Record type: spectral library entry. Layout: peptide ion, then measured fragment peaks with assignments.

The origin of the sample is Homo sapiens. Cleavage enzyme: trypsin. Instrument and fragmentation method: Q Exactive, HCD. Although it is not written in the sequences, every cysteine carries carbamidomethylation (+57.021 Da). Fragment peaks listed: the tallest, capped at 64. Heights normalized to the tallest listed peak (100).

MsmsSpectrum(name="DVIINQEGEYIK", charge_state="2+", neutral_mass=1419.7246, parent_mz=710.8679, msms={101.071: (17, "Imm-Q"), 102.055: (14, "Imm-E"), 110.072: 43, 113.071: 7, 120.081: 53, 129.102: (64, "y1-H2O"), 130.086: (30, "y1-NH3"), 133.043: 13, 133.086: 11, 136.076: (89, "Imm-Y"), 141.102: 9, 143.118: 8, 147.113: (46, "y1"), 155.081: 10, 157.061: 7, 157.097: 8, 157.133: 8, 158.092: 12, 159.091: 10, 169.133: 7, 175.119: 35, 183.112: 10, 183.149: 10, 185.091: 8, 185.164: 8, 187.071: 11, 187.107: (100, "a2"), 187.144: 10, 197.129: 9, 199.180: 40, 201.123: 11, 207.113: 17, 211.144: 8, 215.102: (77, "b2"), 215.138: 7, 217.132: 10, 218.149: 8, 226.118: 8, 227.175: 14, 228.134: 7, 240.098: 10, 243.109: 11, 248.161: 7, 258.108: 10, 260.197: (17, "y2"), 272.173: 9, 282.181: 8, 283.138: 9, 288.203: 25, 299.139: 18, 327.132: 10, 328.186: (25, "b3"), 329.185: 7, 372.151: (8, "internal-NQE"), 423.259: (9, "y3"), 428.286: 9, 466.249: 14, 537.289: 18, 609.320: (17, "y5"), 652.318: 8, 738.354: 12, 886.473: 8, 980.465: (19, "y8"), 1093.547: (8, "y9")})
Assignment confidence: 0.99

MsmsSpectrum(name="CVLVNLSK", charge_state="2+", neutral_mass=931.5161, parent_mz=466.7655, msms={69.071: 4, 70.066: 32, 72.081: (60, "Imm-V"), 74.061: 13, 84.045: 10, 84.081: (35, "Imm-K-NH3"), 86.097: (100, "Imm-L/I"), 87.056: (4, "Imm-N"), 100.076: 7, 101.071: 13, 102.055: 4, 104.053: 5, 110.071: 21, 119.049: 3, 120.081: 37, 127.086: 4, 129.102: (40, "y1-H2O"), 130.086: (10, "y1-NH3"), 133.043: (17, "a1"), 136.076: 32, 141.102: 8, 142.122: 4, 143.118: 6, 145.097: 7, 147.113: (15, "y1"), 155.081: 3, 155.118: 5, 158.092: 3, 159.092: 3, 161.038: 3, 169.097: 4, 169.133: 7, 171.113: 4, 173.092: 3, 173.128: 8, 175.119: 16, 185.165: 13, 187.090: 6, 187.107: 3, 187.144: 38, 191.117: 7, 199.180: 4, 200.139: 4, 201.123: 4, 213.159: 9, 214.118: 6, 215.085: 14, 215.138: 7, 219.113: 5, 232.111: (50, "a2"), 234.145: (13, "y2"), 235.107: 13, 247.075: 4, 249.160: 3, 260.105: (7, "b2"), 283.141: 6, 327.202: (11, "internal-LVN"), 338.182: 14, 347.228: (4, "y3"), 361.026: 4, 362.026: 4, 461.269: (5, "y4"), 560.338: (3, "y5"), 641.398: 3})
Assignment confidence: 0.99

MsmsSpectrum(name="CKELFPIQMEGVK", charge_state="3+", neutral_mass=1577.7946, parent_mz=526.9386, msms={110.072: 14, 120.081: (100, "Imm-F"), 129.066: 7, 129.102: (39, "y1-H2O"), 130.086: (20, "y1-NH3"), 136.076: 64, 143.118: 6, 147.113: (30, "y1"), 158.093: 8, 159.092: 10, 167.082: 8, 175.119: 37, 181.097: 6, 183.113: 9, 183.149: 40, 185.092: 7, 187.071: 8, 199.181: 14, 200.139: 7, 201.123: 10, 211.144: 29, 227.175: 10, 228.135: 8, 229.118: 10, 243.080: 8, 249.160: 28, 289.133: (6, "b2"), 292.127: 12, 294.181: 20, 298.097: 29, 303.159: 7, 303.202: (17, "y3"), 305.160: 10, 318.112: (8, "internal-MEG"), 322.187: 92, 324.228: 11, 339.202: (9, "internal-PIQ"), 369.131: 33, 407.262: 8, 418.175: (15, "b3"), 429.144: 8, 432.246: (10, "y4"), 437.210: 6, 470.334: 8, 482.216: 25, 531.259: (9, "b4"), 550.293: 16, 563.284: (13, "y5"), 597.407: 7, 617.399: 12, 628.312: 17, 646.413: 10, 647.414: 17, 649.363: 19, 650.349: 7, 673.332: (8, "y6-H2O"), 674.318: (16, "y6-NH3"), 678.328: (13, "b5"), 691.341: (19, "y6"), 710.329: 7, 767.430: 9, 777.423: 24, 804.426: (10, "y7"), 940.487: 12})
Assignment confidence: 0.99